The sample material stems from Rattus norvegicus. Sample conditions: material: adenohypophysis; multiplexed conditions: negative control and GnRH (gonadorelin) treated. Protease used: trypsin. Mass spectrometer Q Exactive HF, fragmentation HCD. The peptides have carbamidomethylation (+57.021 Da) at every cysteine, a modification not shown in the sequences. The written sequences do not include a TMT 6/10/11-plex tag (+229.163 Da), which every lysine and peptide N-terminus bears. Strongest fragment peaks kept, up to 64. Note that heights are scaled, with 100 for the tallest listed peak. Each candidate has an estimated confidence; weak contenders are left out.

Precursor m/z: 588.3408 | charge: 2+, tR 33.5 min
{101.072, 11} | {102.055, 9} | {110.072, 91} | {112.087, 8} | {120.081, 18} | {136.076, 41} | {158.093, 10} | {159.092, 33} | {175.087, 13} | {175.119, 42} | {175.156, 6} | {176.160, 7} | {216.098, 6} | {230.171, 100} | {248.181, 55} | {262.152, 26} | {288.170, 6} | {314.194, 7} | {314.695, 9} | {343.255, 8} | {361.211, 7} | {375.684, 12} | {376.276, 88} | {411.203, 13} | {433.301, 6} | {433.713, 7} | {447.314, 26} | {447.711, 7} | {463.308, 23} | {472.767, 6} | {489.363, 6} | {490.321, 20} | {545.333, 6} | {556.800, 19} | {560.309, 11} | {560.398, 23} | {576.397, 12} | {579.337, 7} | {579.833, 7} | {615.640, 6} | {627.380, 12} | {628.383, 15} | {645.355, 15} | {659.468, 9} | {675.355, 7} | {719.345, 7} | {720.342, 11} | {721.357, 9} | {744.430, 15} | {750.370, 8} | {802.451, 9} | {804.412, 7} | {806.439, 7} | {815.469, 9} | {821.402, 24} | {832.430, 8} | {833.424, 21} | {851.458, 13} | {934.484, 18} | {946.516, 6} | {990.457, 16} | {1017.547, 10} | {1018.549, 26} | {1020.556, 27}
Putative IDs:
  MANVVLGSR, probability 0.90
Modified residues: only the fixed ones
Elemental formula: C47[13C]4H91N14[15N]O14S
Monoisotopic mass: 1174.6695 Da
Backbone bonds with an ion: 5 of 8
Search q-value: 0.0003
Protein: SPG11 vesicle trafficking associated, spatacsin (Spg11, A0A0G2JZP7)
Location: 1302-1310
Protein's organism: Rattus norvegicus
Precursor neutral mass: 1174.667 Da
Residues the ladder does not order: A2-V4, L6-G7
Peak annotations: 112.087 -> imm. R-NH3; 158.093 -> y1-NH3; 175.119 -> y1; 230.171 -> cleaved tag; 262.152 -> y2; 361.211 -> b1; 579.337 -> precursor-H2O²⁺; 579.833 -> precursor-NH3²⁺; 645.355 -> b4; 744.430 -> b5; 815.469 -> y8